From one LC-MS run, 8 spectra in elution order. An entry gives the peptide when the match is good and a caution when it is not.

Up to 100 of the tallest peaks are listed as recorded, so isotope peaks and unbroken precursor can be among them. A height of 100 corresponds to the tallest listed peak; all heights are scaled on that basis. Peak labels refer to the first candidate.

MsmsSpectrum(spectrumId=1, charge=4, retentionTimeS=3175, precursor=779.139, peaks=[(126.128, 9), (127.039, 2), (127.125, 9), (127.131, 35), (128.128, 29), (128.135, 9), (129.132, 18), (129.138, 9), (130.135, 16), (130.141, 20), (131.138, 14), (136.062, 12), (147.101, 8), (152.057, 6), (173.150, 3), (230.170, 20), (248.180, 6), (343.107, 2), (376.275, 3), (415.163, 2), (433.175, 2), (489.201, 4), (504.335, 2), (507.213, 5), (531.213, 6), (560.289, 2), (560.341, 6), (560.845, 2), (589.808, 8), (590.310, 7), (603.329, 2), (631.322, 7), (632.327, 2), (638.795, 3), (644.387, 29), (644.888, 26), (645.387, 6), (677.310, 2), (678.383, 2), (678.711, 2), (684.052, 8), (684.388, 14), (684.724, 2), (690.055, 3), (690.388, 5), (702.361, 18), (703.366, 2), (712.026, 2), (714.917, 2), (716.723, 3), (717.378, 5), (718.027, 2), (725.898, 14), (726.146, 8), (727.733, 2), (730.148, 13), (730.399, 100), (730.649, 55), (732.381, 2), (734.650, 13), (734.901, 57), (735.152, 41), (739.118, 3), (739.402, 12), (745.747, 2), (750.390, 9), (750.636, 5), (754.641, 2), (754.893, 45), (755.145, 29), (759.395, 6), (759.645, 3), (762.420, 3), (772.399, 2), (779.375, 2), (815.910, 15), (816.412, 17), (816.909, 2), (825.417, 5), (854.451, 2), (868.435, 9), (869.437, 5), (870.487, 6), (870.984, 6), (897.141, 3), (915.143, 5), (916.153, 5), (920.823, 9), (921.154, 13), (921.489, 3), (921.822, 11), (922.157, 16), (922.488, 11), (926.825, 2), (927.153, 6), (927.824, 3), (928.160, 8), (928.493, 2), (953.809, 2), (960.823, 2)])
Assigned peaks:
y1	376.275
y2	504.335
y4	762.420
y5(2+)	560.341
y7(2+)	644.387
y15(3+)	716.723
b3	560.289
b4	631.322
b5	702.361
b10(2+)	638.795
y9-17(2+)	754.893
y12-98(2+)	870.487
b7-98	868.435
b10-98(2+)	589.808
a4	603.329
precursor-98(4+)	754.641
tag ion	230.170
reporter ion	126.128
reporter ion	127.125
reporter ion	127.131
reporter ion	128.128
reporter ion	128.135
reporter ion	129.132
reporter ion	129.138
reporter ion	130.135
reporter ion	130.141
reporter ion	131.138
y5(2+)+i	560.845
b10-98(2+)+i	590.310
b4+i	632.327
y7(2+)+i	644.888
y7(2+)+2i	645.387
b5+i	703.366
b7-98+i	869.437
y12-98(2+)+i	870.984
Best candidate: [TMT6plex]-ENSAAPS[Phospho]PGRPQSAS[Phospho]PAK[TMT6plex]EEQK[TMT6plex] - highly likely, 95%; or [TMT6plex]-ENSAAPS[Phospho]PGRPQS[Phospho]ASPAK[TMT6plex]EEQK[TMT6plex] - less likely, 5%
The site of the modification is ambiguous.
Mods: a TMT 6/10/11-plex tag on the N-terminus, phosphorylation on S7, phosphorylation on S15, a TMT 6/10/11-plex tag on K18 and a TMT 6/10/11-plex tag on K22; Formula: C117[13C]12H214N33[15N]3O48P2; Protein: Paralemmin-1 (Palm, Q9Z0P4)

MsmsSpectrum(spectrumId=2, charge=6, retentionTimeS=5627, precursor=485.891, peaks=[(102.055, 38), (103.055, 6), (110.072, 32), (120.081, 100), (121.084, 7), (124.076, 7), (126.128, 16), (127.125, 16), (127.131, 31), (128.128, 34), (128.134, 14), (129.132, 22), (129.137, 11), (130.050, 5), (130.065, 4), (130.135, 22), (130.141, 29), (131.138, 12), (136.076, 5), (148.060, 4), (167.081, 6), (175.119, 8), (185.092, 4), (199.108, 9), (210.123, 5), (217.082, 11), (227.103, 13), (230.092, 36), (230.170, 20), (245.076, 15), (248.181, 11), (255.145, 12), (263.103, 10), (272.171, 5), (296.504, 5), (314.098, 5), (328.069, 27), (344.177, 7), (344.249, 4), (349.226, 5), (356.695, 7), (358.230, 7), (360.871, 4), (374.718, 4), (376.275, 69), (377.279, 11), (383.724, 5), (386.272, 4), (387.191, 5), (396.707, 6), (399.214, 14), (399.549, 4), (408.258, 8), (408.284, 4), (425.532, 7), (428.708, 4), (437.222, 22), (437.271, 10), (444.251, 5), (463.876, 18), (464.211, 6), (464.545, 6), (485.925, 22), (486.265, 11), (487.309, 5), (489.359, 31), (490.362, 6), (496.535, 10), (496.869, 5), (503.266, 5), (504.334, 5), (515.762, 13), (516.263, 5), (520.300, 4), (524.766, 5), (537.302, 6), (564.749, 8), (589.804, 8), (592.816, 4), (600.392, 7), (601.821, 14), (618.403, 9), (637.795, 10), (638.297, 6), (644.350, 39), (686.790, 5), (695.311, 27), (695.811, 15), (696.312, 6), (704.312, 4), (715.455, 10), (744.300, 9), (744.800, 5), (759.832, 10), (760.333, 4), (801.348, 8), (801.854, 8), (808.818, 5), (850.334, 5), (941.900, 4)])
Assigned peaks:
y1	376.275
y2	489.359
y3	618.403
y4	715.455
y4(2+)	358.230
b1	386.272
b6(2+)	564.749
b8(2+)	686.790
b9(2+)	744.300
b9(3+)	496.535
b10(2+)	808.818
y3-18	600.392
y4-18(2+)	349.226
b6-98(2+)	515.762
b8-98(2+)	637.795
b9-98(2+)	695.311
b10-98(2+)	759.832
b11-18(2+)	850.334
int(SP-18)	167.081
int(SP)	185.092
int(PE-28)	199.108
int(ES)	217.082
int(PE)	227.103
int(DE)	245.076
int(FD)	263.103
immonium E	102.055
immonium H	110.072
immonium F	120.081
tag ion	230.170
reporter ion	126.128
reporter ion	127.125
reporter ion	127.131
reporter ion	128.128
reporter ion	128.134
reporter ion	129.132
reporter ion	129.137
reporter ion	130.135
reporter ion	130.141
reporter ion	131.138
immonium F+i	121.084
y1+i	377.279
y2+i	490.362
b9(3+)+i	496.869
b6-98(2+)+i	516.263
b8-98(2+)+i	638.297
b9-98(2+)+i	695.811
b9-98(2+)+2i	696.312
b9(2+)+i	744.800
b10-98(2+)+i	760.333
Best candidate: [TMT6plex]-RHS[Phospho]WHDEDDETFDESPELK[TMT6plex] - almost certain, 99%
Mods: a TMT 6/10/11-plex tag on the N-terminus, phosphorylation on S3 and a TMT 6/10/11-plex tag on K19; Formula: C117[13C]8H183N30[15N]2O46P; Protein: Protein piccolo (Pclo, Q9QYX7)

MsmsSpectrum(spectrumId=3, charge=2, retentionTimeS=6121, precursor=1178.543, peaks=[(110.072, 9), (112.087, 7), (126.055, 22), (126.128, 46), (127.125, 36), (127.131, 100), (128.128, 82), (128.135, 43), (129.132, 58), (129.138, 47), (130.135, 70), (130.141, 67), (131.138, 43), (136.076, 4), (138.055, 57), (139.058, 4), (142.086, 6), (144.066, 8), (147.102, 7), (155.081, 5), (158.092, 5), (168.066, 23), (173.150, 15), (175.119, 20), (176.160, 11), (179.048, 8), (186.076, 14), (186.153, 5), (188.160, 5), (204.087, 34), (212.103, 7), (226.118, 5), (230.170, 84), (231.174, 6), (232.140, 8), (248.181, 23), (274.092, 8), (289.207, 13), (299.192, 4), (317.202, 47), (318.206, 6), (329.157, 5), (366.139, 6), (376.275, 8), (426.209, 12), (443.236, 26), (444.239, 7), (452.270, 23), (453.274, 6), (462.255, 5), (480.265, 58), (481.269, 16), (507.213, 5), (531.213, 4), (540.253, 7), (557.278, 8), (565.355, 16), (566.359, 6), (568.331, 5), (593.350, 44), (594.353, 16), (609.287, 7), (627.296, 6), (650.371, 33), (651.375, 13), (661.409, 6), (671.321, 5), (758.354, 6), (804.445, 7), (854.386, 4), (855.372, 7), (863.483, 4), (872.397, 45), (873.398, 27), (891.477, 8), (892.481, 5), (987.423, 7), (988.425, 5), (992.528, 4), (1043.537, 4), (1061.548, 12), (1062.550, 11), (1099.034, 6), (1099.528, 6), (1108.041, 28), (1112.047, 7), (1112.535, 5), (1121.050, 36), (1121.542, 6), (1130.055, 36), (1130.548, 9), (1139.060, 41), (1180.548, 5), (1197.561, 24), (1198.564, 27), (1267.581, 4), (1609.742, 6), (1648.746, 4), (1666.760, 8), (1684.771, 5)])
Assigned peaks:
y1	175.119
y2	232.140
y4	443.236
y5	557.278
y6	671.321
y7	758.354
y8	872.397
y9	987.423
y11	1197.561
b1	317.202
b2	480.265
b3	593.350
b4	650.371
b6	804.445
b7	891.477
b8	992.528
y1-17	158.092
y3-17	329.157
y4-17	426.209
y5-17	540.253
y8-18	854.386
y8-17	855.372
b2-18	462.255
b9-98	1061.548
a1	289.207
a2	452.270
a3	565.355
a7	863.483
int(GP)	155.081
int(NP)	212.103
immonium R-17	112.087
immonium Y	136.076
tag ion	230.170
reporter ion	126.128
reporter ion	127.125
reporter ion	127.131
reporter ion	128.128
reporter ion	128.135
reporter ion	129.132
reporter ion	129.138
reporter ion	130.135
reporter ion	130.141
reporter ion	131.138
tag ion+i	231.174
b1+i	318.206
y4+i	444.239
a2+i	453.274
b2+i	481.269
a3+i	566.359
b3+i	594.353
b4+i	651.375
y8+i	873.398
b7+i	892.481
y9+i	988.425
b9-98+i	1062.550
y11+i	1198.564
Best candidate: [TMT6plex]-SYLGPGSTS[Phospho]PLDNSNNPNGR - highly likely, 95%
Mods: a TMT 6/10/11-plex tag on the N-terminus and phosphorylation on S9; Formula: C92[13C]4H152N28[15N]O38P; Protein: Sodium-dependent neutral amino acid transporter SLC6A17 (Slc6a17, Q8BJI1)

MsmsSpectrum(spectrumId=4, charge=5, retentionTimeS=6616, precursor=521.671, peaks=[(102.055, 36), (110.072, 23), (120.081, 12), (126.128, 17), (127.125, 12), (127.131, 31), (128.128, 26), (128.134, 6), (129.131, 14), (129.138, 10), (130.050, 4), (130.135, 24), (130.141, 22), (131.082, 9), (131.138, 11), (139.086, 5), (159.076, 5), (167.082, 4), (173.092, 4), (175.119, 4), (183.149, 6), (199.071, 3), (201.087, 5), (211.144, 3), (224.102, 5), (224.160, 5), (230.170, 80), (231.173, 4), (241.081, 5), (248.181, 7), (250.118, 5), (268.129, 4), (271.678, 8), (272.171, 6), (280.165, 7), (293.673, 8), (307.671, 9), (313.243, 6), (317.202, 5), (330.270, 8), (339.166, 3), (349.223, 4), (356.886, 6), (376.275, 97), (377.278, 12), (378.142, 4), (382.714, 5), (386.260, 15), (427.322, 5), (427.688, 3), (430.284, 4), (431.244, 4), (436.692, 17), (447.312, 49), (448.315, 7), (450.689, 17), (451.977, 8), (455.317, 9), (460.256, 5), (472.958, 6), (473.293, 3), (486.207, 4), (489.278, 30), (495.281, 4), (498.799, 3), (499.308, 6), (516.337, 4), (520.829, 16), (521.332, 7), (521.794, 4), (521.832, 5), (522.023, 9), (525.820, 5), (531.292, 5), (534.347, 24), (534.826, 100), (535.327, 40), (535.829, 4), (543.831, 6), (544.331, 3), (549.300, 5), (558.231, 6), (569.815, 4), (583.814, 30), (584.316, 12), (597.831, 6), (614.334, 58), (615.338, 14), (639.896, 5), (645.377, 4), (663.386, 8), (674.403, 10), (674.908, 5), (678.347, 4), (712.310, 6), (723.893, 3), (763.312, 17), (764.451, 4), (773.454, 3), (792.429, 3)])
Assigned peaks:
y1	376.275
y2	447.312
y2(2+)	224.160
y3	534.347
y4	663.386
y5	792.429
b1	317.202
b2	430.284
b4	712.310
b6(2+)	583.814
y3-18	516.337
y4-18	645.377
b3-98	499.308
b4-98	614.334
b6-98(2+)	534.826
b8-98(2+)	639.896
int(SA-28)	131.082
int(SA)	159.076
int(TA)	173.092
int(PL-28)	183.149
int(AE)	201.087
int(PL)	211.144
int(PLS[Phospho])	378.142
int(PK[TMT6plex]-28)	427.322
int(PK[TMT6plex])	455.317
immonium E	102.055
tag ion	230.170
reporter ion	126.128
reporter ion	127.125
reporter ion	127.131
reporter ion	128.128
reporter ion	128.134
reporter ion	129.131
reporter ion	129.138
reporter ion	130.135
reporter ion	130.141
reporter ion	131.138
tag ion+i	231.173
y1+i	377.278
y2+i	448.315
b6-98(2+)+i	535.327
b6-98(2+)+2i	535.829
b6(2+)+i	584.316
b4-98+i	615.338
Best candidate: [TMT6plex]-SLS[Phospho]DPK[TMT6plex]PLS[Phospho]PTAEESAK[TMT6plex] - almost certain, 98%
Mods: a TMT 6/10/11-plex tag on the N-terminus, phosphorylation on S3, a TMT 6/10/11-plex tag on K6, phosphorylation on S9 and a TMT 6/10/11-plex tag on K17; Formula: C99[13C]12H187N22[15N]3O41P2; Protein: Protein bassoon (Bsn, O88737)

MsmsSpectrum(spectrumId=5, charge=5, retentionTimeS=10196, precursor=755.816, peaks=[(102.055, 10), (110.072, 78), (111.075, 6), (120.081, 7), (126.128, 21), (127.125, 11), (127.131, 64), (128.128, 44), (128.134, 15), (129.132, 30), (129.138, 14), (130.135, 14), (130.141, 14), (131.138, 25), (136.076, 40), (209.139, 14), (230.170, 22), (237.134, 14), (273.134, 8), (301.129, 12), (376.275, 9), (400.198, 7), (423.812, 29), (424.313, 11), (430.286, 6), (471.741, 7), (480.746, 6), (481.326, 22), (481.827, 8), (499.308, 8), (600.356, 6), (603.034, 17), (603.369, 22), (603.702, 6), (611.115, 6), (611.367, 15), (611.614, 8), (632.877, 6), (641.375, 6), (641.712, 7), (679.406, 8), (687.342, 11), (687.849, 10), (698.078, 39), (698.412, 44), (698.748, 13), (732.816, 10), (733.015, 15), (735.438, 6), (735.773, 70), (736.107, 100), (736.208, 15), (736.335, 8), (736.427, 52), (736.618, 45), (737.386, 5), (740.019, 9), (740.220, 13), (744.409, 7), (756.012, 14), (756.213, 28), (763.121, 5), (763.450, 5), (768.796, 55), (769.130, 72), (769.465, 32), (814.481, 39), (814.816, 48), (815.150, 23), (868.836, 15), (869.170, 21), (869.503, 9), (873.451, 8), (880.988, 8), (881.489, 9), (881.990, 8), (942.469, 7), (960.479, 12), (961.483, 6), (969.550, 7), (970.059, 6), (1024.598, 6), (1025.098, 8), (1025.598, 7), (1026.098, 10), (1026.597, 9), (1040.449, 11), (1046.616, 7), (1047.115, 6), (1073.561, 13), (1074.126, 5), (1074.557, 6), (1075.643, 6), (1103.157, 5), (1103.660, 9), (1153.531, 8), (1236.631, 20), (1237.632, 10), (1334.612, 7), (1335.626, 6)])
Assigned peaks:
y1	376.275
y3(2+)	423.812
y4(2+)	481.326
y7(2+)	632.877
y10(3+)	603.034
y11(3+)	641.375
y13(2+)	1046.616
y13(3+)	698.078
y14(2+)	1103.157
y14(3+)	735.773
y15(3+)	768.796
y16(3+)	814.481
y17(3+)	868.836
b2	430.286
b10	1334.612
b11(2+)	736.335
b3-98	499.308
b4-98	600.356
b6-98	744.409
b7-98	873.451
b8-98	960.479
b8-18	1040.449
b9-98	1073.561
b9-18	1153.531
b10-98	1236.631
b11-98(2+)	687.342
int(HV-28)	209.139
int(HV)	237.134
int(YH-28)	273.134
int(YH)	301.129
int(YHV)	400.198
immonium E	102.055
immonium H	110.072
immonium Y	136.076
tag ion	230.170
reporter ion	126.128
reporter ion	127.125
reporter ion	127.131
reporter ion	128.128
reporter ion	128.134
reporter ion	129.132
reporter ion	129.138
reporter ion	130.135
reporter ion	130.141
reporter ion	131.138
immonium H+i	111.075
y3(2+)+i	424.313
y4(2+)+i	481.827
y10(3+)+i	603.369
y10(3+)+2i	603.702
y11(3+)+i	641.712
b11-98(2+)+i	687.849
y13(3+)+i	698.412
y13(3+)+2i	698.748
y14(3+)+i	736.107
y15(3+)+i	769.130
y15(3+)+2i	769.465
y16(3+)+i	814.816
y16(3+)+2i	815.150
y17(3+)+i	869.170
y17(3+)+2i	869.503
b8-98+i	961.483
y13(2+)+i	1047.115
b9-98+i	1074.557
y14(2+)+i	1103.660
b10-98+i	1237.632
b10+i	1335.626
Best candidate: [TMT6plex]-SLS[Phospho]TSGESLYHVLGLDK[TMT6plex]NATSDDIK[TMT6plex]K[TMT6plex] - more likely than not, 70%; or [TMT6plex]-SLST[Phospho]SGESLYHVLGLDK[TMT6plex]NATSDDIK[TMT6plex]K[TMT6plex] - less likely, 15%; or [TMT6plex]-SLSTS[Phospho]GESLYHVLGLDK[TMT6plex]NATSDDIK[TMT6plex]K[TMT6plex] - less likely, 15%
The site of the modification is ambiguous.
Protein: DnaJ homolog subfamily C member 5 (Dnajc5, P60904)

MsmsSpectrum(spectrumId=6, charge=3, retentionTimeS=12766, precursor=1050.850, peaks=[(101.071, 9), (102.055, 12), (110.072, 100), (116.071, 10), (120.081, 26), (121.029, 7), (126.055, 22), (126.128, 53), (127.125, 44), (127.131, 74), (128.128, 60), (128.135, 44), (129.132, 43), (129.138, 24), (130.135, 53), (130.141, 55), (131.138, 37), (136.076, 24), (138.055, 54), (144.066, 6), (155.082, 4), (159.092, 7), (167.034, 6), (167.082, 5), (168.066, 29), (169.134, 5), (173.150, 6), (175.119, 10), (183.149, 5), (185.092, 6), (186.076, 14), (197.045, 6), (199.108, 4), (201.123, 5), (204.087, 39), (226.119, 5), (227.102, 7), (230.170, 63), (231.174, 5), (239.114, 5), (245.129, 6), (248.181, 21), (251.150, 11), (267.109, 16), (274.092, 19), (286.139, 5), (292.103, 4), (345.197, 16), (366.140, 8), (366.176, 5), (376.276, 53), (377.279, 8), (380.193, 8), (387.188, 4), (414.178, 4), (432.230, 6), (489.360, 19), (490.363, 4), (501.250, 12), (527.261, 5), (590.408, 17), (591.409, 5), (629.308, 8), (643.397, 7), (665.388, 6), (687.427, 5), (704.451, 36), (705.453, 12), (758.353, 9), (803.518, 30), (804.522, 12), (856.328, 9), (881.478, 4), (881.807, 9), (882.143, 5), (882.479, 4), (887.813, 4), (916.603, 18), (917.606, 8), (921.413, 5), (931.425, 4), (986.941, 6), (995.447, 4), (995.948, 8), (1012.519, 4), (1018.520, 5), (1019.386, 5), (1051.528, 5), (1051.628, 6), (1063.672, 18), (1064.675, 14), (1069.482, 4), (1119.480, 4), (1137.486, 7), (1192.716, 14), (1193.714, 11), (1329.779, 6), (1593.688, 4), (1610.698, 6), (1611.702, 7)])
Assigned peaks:
y1	376.276
y2	489.360
y3	590.408
y4	704.451
y5	803.518
y6	916.603
y7	1063.672
y8	1192.716
y9	1329.779
y9(2+)	665.388
b1	345.197
b2	432.230
b5	856.328
b6	1019.386
y4-17	687.427
b3-98	501.250
b4-98	629.308
b5-98	758.353
b6-98	921.413
b8-98	1137.486
b13-98	1610.698
b16-98(2+)	995.447
int(HE-28)	239.114
int(LH)	251.150
int(HE)	267.109
int(GID)	286.139
int(DLH)	366.176
int(LHE)	380.193
int(TGID)	387.188
int(HEF)	414.178
int(LHEF)	527.261
immonium Q	101.071
immonium E	102.055
immonium H	110.072
immonium F	120.081
immonium Y	136.076
tag ion	230.170
reporter ion	126.128
reporter ion	127.125
reporter ion	127.131
reporter ion	128.128
reporter ion	128.135
reporter ion	129.132
reporter ion	129.138
reporter ion	130.135
reporter ion	130.141
reporter ion	131.138
tag ion+i	231.174
y1+i	377.279
y2+i	490.363
y3+i	591.409
y4+i	705.453
y5+i	804.522
y6+i	917.606
b16-98(2+)+i	995.948
y7+i	1064.675
y8+i	1193.714
b13-98+i	1611.702
Best candidate: [TMT6plex]-DSS[Phospho]QEYTDSTGIDLHEFLVNTLK[TMT6plex] - almost certain, 98%
Mods: a TMT 6/10/11-plex tag on the N-terminus, phosphorylation on S3 and a TMT 6/10/11-plex tag on K23; Formula: C129[13C]8H215N30[15N]2O50P

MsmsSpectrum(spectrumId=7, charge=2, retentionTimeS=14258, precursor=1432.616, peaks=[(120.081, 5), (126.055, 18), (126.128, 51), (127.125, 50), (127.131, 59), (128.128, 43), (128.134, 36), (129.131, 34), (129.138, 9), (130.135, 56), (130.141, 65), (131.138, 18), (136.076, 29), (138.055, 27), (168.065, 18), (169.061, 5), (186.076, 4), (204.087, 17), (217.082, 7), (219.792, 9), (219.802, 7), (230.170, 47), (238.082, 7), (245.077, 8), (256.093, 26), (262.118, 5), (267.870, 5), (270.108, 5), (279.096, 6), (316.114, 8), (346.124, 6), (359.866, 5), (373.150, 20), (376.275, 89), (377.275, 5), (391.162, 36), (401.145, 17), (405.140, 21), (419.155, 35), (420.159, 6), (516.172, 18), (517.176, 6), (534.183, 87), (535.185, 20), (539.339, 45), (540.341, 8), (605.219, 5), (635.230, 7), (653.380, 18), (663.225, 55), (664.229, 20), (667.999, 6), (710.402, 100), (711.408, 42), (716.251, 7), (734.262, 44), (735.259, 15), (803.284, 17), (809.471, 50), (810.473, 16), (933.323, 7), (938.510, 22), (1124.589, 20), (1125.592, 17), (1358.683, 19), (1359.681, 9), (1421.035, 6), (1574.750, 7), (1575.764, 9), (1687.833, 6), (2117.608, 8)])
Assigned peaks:
y1	376.275
y2	539.339
y3	653.380
y4	710.402
y5	809.471
y6	938.510
y7	1124.589
y9	1358.683
y11	1574.750
y12	1687.833
b2-98	169.061
b3-98	256.093
b4-98	419.155
b5-98	534.183
b6-98	663.225
b7-98	734.262
int(SE)	217.082
int(DE)	245.077
int(YD)	279.096
int(DEA)	316.114
int(SEE)	346.124
immonium F	120.081
immonium Y	136.076
tag ion	230.170
reporter ion	126.128
reporter ion	127.125
reporter ion	127.131
reporter ion	128.128
reporter ion	128.134
reporter ion	129.131
reporter ion	129.138
reporter ion	130.135
reporter ion	130.141
reporter ion	131.138
y1+i	377.275
b4-98+i	420.159
b5-98+i	535.185
y2+i	540.341
b6-98+i	664.229
y4+i	711.408
b7-98+i	735.259
y5+i	810.473
y7+i	1125.592
y9+i	1359.681
y11+i	1575.764
Best candidate: [Acetyl]-S[Phospho]GSYDEASEEITDSFWEVGNYK[TMT6plex] - more likely than not, 65%; or [Acetyl]-SGS[Phospho]YDEASEEITDSFWEVGNYK[TMT6plex] - less likely, 30%
The site of the modification is ambiguous.
Protein: Protein kinase C and casein kinase substrate in neurons protein 1 (Pacsin1, Q61644)

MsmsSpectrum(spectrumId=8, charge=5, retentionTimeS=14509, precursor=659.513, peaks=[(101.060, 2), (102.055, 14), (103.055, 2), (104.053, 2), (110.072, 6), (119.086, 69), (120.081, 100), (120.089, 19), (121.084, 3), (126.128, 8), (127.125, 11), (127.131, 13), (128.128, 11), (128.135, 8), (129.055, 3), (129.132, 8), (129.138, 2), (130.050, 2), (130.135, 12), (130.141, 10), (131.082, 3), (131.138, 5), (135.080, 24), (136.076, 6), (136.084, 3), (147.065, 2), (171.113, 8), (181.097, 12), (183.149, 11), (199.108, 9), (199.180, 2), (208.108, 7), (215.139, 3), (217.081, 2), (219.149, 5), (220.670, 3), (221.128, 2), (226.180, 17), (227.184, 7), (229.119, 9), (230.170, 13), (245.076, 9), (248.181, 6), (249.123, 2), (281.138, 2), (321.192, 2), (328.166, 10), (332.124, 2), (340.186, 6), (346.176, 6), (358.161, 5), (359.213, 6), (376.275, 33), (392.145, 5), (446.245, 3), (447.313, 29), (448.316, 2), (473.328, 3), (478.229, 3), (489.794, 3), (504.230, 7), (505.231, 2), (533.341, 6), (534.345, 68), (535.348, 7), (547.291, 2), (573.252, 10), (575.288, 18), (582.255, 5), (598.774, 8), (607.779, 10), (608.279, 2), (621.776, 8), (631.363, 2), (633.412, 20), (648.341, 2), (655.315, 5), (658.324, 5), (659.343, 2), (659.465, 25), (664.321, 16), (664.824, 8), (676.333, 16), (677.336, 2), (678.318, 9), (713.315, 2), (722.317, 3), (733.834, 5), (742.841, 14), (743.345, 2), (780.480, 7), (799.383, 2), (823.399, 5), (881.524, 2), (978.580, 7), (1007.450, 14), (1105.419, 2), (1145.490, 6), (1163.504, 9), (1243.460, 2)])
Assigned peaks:
y1	376.275
y2	447.313
y3	534.345
y4	633.412
y5	780.480
y6	881.524
y7	978.580
y7(2+)	489.794
b1	359.213
b2	446.245
b3	575.288
b4	676.333
b5	823.399
b7	1105.419
b7-98	1007.450
a3	547.291
a4	648.341
int(PT-28)	171.113
int(PT-18)	181.097
int(PT)	199.108
int(SE)	217.081
int(TF-28)	221.128
int(ID)	229.119
int(DE)	245.076
int(TF)	249.123
int(FPT-18)	328.166
int(PIE)	340.186
int(FPT)	346.176
int(IDE)	358.161
int(DEF)	392.145
int(IDEF)	505.231
immonium E	102.055
immonium F	120.081
tag ion	230.170
reporter ion	126.128
reporter ion	127.125
reporter ion	127.131
reporter ion	128.128
reporter ion	128.135
reporter ion	129.132
reporter ion	129.138
reporter ion	130.135
reporter ion	130.141
reporter ion	131.138
immonium F+i	121.084
y2+i	448.316
y3+i	535.348
b4+i	677.336
Best candidate: [TMT6plex]-ESETFS[Phospho]DSS[Phospho]PIEIIDEFPTFVSAK[TMT6plex] - highly likely, 85%; or [TMT6plex]-ESETFS[Phospho]DS[Phospho]SPIEIIDEFPTFVSAK[TMT6plex] - less likely, 10%
The site of the modification is ambiguous.
Mods: a TMT 6/10/11-plex tag on the N-terminus, phosphorylation on S6, phosphorylation on S9 and a TMT 6/10/11-plex tag on K24; Formula: C136[13C]8H221N27[15N]2O54P2; Protein: Reticulon-4 (Rtn4, Q99P72)

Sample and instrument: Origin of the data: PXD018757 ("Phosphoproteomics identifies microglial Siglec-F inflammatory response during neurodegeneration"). Biological source: Mus musculus. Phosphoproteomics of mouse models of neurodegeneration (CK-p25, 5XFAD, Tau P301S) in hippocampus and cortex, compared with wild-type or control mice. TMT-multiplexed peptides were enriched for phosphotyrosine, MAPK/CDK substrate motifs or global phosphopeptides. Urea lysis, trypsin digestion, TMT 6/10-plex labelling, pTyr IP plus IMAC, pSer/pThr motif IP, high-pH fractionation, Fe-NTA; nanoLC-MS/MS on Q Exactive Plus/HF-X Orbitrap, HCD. Experimental condition: method: TMT labelled, phosphopeptide enrichment, LC-MS/MS. The peptides come from proteins digested with trypsin. The method of fragmentation was HCD.